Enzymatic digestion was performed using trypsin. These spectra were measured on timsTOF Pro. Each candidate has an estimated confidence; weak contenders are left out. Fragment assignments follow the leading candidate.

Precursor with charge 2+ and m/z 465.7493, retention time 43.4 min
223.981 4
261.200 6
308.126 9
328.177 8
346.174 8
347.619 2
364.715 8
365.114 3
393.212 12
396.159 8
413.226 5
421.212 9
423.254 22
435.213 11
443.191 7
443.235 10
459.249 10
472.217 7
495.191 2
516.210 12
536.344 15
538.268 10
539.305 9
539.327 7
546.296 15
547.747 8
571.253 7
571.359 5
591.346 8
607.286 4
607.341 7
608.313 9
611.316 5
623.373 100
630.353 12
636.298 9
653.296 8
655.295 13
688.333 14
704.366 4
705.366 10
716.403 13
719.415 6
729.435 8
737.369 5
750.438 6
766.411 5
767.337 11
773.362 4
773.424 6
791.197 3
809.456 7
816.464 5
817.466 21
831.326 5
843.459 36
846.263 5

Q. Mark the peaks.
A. b3+ at 308.13 | y7-H2O++ at 413.23 | y3+ at 423.25 | y4+ at 536.34 | y5+ at 623.37 | b6-H2O+ at 653.30 | y7+ at 843.46

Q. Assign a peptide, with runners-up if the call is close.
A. SGYSLYIK
Estimated confidence: 0.99

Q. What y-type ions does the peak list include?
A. y3, y4, y5 and y7.